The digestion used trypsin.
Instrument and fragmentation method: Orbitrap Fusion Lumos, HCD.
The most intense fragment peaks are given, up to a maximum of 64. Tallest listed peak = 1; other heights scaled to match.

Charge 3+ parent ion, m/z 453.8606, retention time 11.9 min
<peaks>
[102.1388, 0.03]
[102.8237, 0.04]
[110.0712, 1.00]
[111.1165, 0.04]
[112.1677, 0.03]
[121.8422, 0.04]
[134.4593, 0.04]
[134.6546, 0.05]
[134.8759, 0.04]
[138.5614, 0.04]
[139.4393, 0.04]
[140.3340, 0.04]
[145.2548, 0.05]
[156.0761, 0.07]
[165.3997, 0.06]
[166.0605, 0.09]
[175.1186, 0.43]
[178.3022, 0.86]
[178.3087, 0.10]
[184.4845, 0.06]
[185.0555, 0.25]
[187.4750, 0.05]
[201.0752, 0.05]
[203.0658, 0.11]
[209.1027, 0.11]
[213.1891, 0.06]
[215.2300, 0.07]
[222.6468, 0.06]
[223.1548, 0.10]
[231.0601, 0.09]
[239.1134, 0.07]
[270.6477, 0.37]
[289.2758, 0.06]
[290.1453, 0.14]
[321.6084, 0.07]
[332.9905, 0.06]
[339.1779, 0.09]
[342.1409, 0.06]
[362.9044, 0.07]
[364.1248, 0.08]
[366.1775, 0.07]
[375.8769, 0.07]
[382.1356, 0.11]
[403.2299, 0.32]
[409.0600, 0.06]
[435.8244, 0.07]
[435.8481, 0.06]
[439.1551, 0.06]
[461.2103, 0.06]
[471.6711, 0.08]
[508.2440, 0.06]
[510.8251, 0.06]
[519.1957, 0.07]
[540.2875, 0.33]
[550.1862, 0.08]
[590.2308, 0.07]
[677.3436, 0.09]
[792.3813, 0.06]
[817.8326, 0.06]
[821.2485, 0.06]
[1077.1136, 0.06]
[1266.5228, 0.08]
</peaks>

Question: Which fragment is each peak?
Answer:
110.07,imm(H)
175.12,y1
203.07,a2
209.10,internal-AH
231.06,b2
270.65,y4(2+)
290.15,y2
339.18,y5(2+)
364.12,internal-HED-H2O
366.18,internal-HID
382.14,internal-HED
403.23,y3
439.16,b4
461.21,y7(2+)
519.20,internal-HEDH
540.29,y4
550.19,b5-H2O
677.34,y5
792.38,y6

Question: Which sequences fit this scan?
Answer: DDAHEDHHIDR
ID confidence: high

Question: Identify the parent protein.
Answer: Hemocyanin subunit 1 (A0A0U1ZVT9), residues 228 to 238; number of other genes with the same peptide: 3.